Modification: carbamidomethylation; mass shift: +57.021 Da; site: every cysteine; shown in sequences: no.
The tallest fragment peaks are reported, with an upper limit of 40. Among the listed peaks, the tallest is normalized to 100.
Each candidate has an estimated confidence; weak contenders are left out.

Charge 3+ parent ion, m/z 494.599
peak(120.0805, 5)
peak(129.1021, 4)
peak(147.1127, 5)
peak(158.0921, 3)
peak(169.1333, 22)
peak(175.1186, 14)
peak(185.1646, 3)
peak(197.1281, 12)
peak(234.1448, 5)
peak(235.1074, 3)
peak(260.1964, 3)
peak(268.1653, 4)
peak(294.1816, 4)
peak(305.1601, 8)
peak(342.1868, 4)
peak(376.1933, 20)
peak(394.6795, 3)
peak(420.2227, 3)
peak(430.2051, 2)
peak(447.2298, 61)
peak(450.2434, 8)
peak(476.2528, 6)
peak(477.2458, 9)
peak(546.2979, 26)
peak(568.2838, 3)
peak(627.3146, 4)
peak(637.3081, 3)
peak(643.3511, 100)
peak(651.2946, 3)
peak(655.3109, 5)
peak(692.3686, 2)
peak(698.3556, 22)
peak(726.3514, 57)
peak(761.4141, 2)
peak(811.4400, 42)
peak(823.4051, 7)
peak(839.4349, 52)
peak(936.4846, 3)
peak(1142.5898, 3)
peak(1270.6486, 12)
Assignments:
* 158.0921 = a2
* 169.1333 = internal PV-CO
* 175.1186 = y1
* 197.1281 = internal PV
* 268.1653 = internal PVA
* 342.1868 = b3
* 376.1933 = y4
* 420.2227 = b8(2+)
* 430.2051 = y5-NH3
* 447.2298 = y5
* 546.2979 = y6
* 568.2838 = b5
* 637.3081 = b6-H2O
* 643.3511 = y7
* 655.3109 = b6
* 698.3556 = a7
* 726.3514 = b7
* 811.4400 = a8
* 839.4349 = b8
* 936.4846 = b9
Best match: GQRPESALPVAGSGR
Est. probability: 0.99
Also possible: n/a
PTMs: none; Measured neutral mass: 1480.775 Da

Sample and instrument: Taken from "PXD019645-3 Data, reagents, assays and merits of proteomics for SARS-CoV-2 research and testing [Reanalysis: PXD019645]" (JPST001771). Digestion protease: trypsin. Spectra from Orbitrap Fusion Lumos.